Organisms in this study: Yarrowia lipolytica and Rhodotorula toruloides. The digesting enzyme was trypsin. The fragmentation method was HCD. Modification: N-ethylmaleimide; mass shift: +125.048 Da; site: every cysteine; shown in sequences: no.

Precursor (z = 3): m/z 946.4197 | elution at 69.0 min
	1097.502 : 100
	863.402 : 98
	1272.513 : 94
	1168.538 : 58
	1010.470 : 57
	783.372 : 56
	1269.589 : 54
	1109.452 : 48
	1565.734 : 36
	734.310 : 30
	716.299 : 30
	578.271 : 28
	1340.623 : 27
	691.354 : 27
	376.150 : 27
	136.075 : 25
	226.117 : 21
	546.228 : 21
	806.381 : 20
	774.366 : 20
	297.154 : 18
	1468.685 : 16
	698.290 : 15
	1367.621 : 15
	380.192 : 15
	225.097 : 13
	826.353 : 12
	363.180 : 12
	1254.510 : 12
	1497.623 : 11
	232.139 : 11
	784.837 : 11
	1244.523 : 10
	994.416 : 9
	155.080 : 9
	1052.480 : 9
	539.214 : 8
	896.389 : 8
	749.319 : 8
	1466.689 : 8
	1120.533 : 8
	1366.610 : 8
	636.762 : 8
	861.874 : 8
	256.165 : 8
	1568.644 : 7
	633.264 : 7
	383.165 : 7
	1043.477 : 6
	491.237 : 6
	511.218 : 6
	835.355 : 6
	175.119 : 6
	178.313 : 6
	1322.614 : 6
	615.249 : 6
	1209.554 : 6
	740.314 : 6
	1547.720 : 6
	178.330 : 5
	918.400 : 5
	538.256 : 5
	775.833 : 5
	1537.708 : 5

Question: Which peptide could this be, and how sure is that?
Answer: SHSAYSTPYDYPGAATASFGDLSQMGR
Estimated confidence: secure, 99%

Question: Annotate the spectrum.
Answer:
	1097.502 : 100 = y10
	863.402 : 98 = y8
	1272.513 : 94 = b11
	1168.538 : 58 = y11
	1010.470 : 57 = y9
	783.372 : 56 = y16²⁺
	1269.589 : 54 = y12
	1109.452 : 48 = b10
	1565.734 : 36 = y16
	734.310 : 30 = b7
	716.299 : 30 = b7-H2O
	578.271 : 28 = y5
	1340.623 : 27 = y13
	691.354 : 27 = y6
	376.150 : 27 = int. PYD
	136.075 : 25 = imm. Y
	226.117 : 21 = int. PGA
	546.228 : 21 = b5
	806.381 : 20 = y7
	774.366 : 20 = y16-H2O²⁺
	297.154 : 18 = int. PGAA
	1468.685 : 16 = y15
	698.290 : 15 = ?
	1367.621 : 15 = ?
	380.192 : 15 = ?
	225.097 : 13 = b2
	826.353 : 12 = b16-H2O²⁺
	363.180 : 12 = y3
	1254.510 : 12 = b11-H2O
	1497.623 : 11 = b14
	232.139 : 11 = y2
	784.837 : 11 = b15²⁺
	1244.523 : 10 = a11
	994.416 : 9 = b9
	155.080 : 9 = int. PG
	1052.480 : 9 = y20²⁺
	539.214 : 8 = int. PYDY
	896.389 : 8 = ?
	749.319 : 8 = b14²⁺
	1466.689 : 8 = ?
	1120.533 : 8 = ?
	1366.610 : 8 = y26-H2O²⁺
	636.762 : 8 = b11²⁺
	861.874 : 8 = b17-H2O²⁺
	256.165 : 8 = ?
	1568.644 : 7 = ?
	633.264 : 7 = b6
	383.165 : 7 = b4
	1043.477 : 6 = y20-H2O²⁺
	491.237 : 6 = y4
	511.218 : 6 = ?
	835.355 : 6 = b16²⁺
	175.119 : 6 = y1
	178.313 : 6 = ?
	1322.614 : 6 = y13-H2O
	615.249 : 6 = b6-H2O
	1209.554 : 6 = ?
	740.314 : 6 = b14-H2O²⁺
	1547.720 : 6 = y16-H2O
	178.330 : 5 = ?
	918.400 : 5 = ?
	538.256 : 5 = ?
	775.833 : 5 = b15-H2O²⁺
	1537.708 : 5 = ?

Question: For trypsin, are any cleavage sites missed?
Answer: No site was missed.